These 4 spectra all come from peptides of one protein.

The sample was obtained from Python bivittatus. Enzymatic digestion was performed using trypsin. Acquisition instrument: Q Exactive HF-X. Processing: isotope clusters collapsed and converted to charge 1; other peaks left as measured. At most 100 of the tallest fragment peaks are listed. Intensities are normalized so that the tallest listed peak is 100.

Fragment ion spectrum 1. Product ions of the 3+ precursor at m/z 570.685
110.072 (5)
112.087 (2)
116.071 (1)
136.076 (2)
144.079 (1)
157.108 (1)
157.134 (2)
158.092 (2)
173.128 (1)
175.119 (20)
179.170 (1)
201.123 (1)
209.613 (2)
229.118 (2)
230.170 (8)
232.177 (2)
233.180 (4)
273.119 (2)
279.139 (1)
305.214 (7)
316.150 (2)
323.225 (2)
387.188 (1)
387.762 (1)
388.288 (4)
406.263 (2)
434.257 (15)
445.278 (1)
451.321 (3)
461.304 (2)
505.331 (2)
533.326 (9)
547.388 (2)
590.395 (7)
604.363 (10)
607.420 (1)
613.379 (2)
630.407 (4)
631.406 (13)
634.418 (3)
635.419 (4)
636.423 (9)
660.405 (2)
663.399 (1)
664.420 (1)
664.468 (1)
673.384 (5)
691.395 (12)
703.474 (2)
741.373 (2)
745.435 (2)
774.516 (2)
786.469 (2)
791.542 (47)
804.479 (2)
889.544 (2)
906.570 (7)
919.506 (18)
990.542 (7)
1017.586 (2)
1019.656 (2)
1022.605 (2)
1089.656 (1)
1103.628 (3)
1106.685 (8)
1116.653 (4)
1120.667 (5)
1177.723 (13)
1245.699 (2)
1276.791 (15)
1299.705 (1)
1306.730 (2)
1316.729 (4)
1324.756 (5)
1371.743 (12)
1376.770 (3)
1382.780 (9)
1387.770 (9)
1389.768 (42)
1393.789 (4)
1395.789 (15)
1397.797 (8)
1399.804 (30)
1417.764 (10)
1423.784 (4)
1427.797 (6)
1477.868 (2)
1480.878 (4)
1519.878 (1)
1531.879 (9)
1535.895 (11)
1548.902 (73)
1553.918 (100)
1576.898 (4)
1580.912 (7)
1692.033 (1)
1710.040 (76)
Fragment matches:
y1 +R: 175.119
y2 +K[TMTpro]: 607.420
y4 +AI: 791.542
y5 +D: 906.570
y6 +I: 1019.656
y7 +S: 1106.685
y8 +A: 1177.723
y9 +V: 1276.791
b1 +[TMTpro]-E: 434.257
b2 +V: 533.326
b3 +A: 604.363
b4 +S: 691.395
b5 +I: 804.479
b6 +D: 919.506
b7 +A: 990.542
b8 +I: 1103.628
y1-H2O: 157.108
y1-NH3: 158.092
y2-NH3: 590.395
y3-NH3: 703.474
y4-NH3: 774.516
y4-NH3(2+): 387.762
y5-NH3: 889.544
y5-NH3(2+): 445.278
y7-NH3: 1089.656
b4-H2O: 673.384
b5-H2O: 786.469
a1: 406.263
a2: 505.331
a4: 663.399
precursor: 1710.040
int. SID: 316.150
int. ASID: 387.188
Imm-R-NH3: 112.087
whole tag: 305.214
Proposed peptides:
#1 [TMTpro]-EVASIDAIK[TMTpro]R (prob. 0.99)

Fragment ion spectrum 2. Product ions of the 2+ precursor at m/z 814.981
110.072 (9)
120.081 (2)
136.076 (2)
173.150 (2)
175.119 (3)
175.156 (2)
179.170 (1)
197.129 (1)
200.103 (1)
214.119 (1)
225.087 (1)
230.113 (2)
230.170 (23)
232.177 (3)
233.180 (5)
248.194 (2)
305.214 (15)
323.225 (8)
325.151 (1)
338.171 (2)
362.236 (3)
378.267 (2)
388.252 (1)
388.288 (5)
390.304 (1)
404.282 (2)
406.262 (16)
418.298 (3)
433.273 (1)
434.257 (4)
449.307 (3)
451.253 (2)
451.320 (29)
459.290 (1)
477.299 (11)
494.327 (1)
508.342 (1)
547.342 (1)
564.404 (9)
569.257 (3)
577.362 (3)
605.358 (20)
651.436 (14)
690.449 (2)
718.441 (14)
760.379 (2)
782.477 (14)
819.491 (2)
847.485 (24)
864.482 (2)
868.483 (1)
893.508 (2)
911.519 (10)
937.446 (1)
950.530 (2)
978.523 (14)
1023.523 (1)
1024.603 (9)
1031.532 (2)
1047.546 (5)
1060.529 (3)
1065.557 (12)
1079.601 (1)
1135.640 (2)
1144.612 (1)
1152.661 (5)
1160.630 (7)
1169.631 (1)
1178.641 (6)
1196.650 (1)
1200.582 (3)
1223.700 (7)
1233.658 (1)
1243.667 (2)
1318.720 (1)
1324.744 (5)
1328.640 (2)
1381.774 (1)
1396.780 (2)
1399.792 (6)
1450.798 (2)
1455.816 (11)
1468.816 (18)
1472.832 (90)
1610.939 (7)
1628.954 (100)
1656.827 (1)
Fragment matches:
y1 +K[TMTpro]: 451.320
y2 +L: 564.404
y3 +S: 651.436
y4 +M: 782.477
y5 +E: 911.519
y6 +L: 1024.603
y7 +Q: 1152.661
y8 +A: 1223.700
b1 +[TMTpro]-T: 406.262
b2 +A: 477.299
b3 +Q: 605.358
b4 +L: 718.441
b5 +E: 847.485
b6 +M: 978.523
b7 +S: 1065.557
b8 +L: 1178.641
y5-H2O: 893.508
y7-NH3: 1135.640
b2-H2O: 459.290
b7-H2O: 1047.546
b8-H2O: 1160.630
a1: 378.267
a2: 449.307
a3: 577.362
a4: 690.449
a5: 819.491
a6: 950.530
precursor: 1628.954
whole tag: 305.214
Proposed peptides:
#1 [TMTpro]-TAQLEMSLK[TMTpro] (prob. 0.99)

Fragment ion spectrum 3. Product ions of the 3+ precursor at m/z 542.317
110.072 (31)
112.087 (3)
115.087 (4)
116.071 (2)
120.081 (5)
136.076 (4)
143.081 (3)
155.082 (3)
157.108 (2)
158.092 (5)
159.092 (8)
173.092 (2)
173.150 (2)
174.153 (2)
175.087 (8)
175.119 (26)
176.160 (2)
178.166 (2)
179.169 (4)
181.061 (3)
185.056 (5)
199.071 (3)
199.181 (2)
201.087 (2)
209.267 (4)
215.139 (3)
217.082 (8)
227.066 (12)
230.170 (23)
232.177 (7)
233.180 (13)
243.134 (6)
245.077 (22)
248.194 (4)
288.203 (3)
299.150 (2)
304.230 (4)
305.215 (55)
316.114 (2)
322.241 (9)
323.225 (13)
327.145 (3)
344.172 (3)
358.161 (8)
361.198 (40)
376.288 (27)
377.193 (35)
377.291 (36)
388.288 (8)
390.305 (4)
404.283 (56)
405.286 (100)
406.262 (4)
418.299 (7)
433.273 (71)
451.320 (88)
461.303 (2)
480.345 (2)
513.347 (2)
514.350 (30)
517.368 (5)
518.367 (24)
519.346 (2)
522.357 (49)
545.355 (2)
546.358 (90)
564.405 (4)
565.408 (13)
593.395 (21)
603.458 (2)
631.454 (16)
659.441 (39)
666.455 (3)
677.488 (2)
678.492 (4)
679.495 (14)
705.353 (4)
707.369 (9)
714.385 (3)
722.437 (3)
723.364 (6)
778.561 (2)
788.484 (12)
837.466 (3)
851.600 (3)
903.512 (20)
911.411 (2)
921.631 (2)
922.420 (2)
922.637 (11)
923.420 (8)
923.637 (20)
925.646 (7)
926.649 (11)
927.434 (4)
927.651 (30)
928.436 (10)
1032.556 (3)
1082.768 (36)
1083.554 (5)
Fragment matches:
y1 +K[TMTpro]: 451.320
y2 +A: 522.357
y3 +A: 593.395
y4 +E: 722.437
y5 +D: 837.466
b1 +[TMTpro]-Q: 433.273
b2 +I: 546.358
b3 +L: 659.441
b4 +E: 788.484
b5 +D: 903.512
b6 +E: 1032.556
a2: 518.367
int. DEA: 316.114
int. LED: 358.161
whole tag: 305.215
Proposed peptides:
#1 [TMTpro]-QILEDEAAK[TMTpro] (prob. 0.99)

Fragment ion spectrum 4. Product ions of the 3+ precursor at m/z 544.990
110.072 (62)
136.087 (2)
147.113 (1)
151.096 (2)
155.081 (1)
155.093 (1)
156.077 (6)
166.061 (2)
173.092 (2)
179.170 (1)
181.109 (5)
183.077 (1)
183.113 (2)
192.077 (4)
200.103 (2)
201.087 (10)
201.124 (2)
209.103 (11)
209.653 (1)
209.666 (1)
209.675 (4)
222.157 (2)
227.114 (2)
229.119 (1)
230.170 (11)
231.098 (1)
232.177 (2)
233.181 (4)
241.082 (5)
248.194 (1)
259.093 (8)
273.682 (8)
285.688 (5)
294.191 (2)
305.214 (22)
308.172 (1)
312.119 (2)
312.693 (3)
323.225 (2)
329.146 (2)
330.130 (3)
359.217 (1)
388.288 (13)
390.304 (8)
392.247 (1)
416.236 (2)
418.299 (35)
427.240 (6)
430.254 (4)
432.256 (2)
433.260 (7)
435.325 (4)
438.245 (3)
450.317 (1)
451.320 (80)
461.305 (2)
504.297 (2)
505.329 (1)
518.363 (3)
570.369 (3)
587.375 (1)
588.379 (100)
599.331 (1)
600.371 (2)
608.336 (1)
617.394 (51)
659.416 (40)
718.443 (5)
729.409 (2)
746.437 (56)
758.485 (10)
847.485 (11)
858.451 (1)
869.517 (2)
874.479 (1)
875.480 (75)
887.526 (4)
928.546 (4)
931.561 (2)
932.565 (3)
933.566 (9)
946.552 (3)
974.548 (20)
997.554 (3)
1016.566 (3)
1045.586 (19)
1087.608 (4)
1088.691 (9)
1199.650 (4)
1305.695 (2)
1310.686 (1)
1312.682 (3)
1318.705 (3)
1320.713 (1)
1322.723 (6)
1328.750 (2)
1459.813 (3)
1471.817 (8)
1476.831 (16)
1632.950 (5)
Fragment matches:
y1 +K[TMTpro]: 451.320
y2 +H: 588.379
y3 +A: 659.416
y4 +V: 758.485
y5 +E: 887.526
y6 +E: 1016.566
y7 +A: 1087.608
y8(2+) +Q: 608.336
b1 +[TMTpro]-L: 418.299
b3 +QA: 617.394
b4 +E: 746.437
b5 +E: 875.480
b6 +V: 974.548
b7 +A: 1045.586
y2-H2O: 570.369
y5-H2O: 869.517
y8-H2O(2+): 599.331
b3-NH3: 600.371
b4-NH3: 729.409
b5-NH3: 858.451
a1: 390.304
a2: 518.363
a4: 718.443
a5: 847.485
a6: 946.552
precursor: 1632.950
int. AE-CO: 173.092
int. AH-CO: 181.109
int. AE-H2O: 183.077
int. QA: 200.103
int. AE: 201.087
int. EV-CO: 201.124
int. AH: 209.103
int. EV: 229.119
int. EE-CO: 231.098
int. EE-H2O: 241.082
int. EE: 259.093
int. VAH: 308.172
int. AEE-H2O: 312.119
int. QAE: 329.146
int. AEE: 330.130
Imm-H: 110.072
whole tag: 305.214
Proposed peptides:
#1 [TMTpro]-LQAEEVAHK[TMTpro] (prob. 0.99)

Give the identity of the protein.
Plectin isoform X1 (LOC103048428, A0A9F3QTW4).